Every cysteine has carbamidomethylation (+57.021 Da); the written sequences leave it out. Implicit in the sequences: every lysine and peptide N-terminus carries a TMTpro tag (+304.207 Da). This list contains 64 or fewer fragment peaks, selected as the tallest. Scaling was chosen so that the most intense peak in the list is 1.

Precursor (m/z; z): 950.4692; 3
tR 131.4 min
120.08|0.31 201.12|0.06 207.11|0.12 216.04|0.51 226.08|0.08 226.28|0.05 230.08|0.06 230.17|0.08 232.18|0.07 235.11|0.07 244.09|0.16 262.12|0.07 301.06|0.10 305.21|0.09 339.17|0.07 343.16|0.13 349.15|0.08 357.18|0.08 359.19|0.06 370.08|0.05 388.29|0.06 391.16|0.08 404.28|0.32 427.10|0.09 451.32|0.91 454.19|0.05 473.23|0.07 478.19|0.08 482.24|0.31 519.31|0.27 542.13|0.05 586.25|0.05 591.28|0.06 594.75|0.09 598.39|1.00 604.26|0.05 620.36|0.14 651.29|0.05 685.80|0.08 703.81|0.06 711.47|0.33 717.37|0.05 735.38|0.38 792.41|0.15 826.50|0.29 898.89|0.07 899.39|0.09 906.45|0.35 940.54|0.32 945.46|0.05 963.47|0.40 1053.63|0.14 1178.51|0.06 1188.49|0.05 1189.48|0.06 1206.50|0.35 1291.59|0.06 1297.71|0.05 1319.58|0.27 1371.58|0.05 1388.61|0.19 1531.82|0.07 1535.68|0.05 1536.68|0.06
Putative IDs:
1) VDTDGNGY[Phospho]ISFNELNDLFK [0.99]
Modified residues: phosphorylation on Y8
Formula: C112[13C]14H192N25[15N]4O43P
Calculated mass: 2848.3818 Da
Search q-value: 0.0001
Source protein: Plastin-2 (LCP1, P13796)
Position in protein: 21-39
Species: Homo sapiens
Neutral mass: 2848.386 Da
What each peak is: 451.32 (y1), 598.39 (y2), 711.47 (y3), 826.50 (y4), 940.54 (y5), 1053.63 (y6), 404.28 (b1), 519.31 (b2), 620.36 (b3), 735.38 (b4), 792.41 (b5), 906.45 (b6), 963.47 (b7), 1206.50 (b8), 1319.58 (b9), 717.37 (b4-H2O), 945.46 (b7-H2O), 1188.49 (b8-H2O), 1189.48 (b8-NH3), 1388.61 (b10-H2O), 1535.68 (b11-H2O), 1178.51 (a8), 1291.59 (a9), 201.12 (IS internal), 207.11 (SF-CO internal), 226.08 (NE-H2O internal), 230.08 (ND internal), 235.11 (SF internal), 244.09 (NE internal), 262.12 (FN internal), 301.06 (GY[Phospho] internal), 339.17 (NEL-H2O internal), 343.16 (LND internal), 349.15 (SFN internal), 357.18 (NEL internal), 391.16 (FNE internal), 478.19 (SFNE internal), 120.08 (imm F), 216.04 (imm Y(ph)), 305.21 (tag ion), 1536.68 (b11-H2O 13C)

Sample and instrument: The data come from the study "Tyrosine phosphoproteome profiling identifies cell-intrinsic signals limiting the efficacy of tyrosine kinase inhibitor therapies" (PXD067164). The origin of the sample is Homo sapiens. The protein sample was treated with trypsin for digestion. Data were collected with HCD fragmentation on Orbitrap Exploris 480.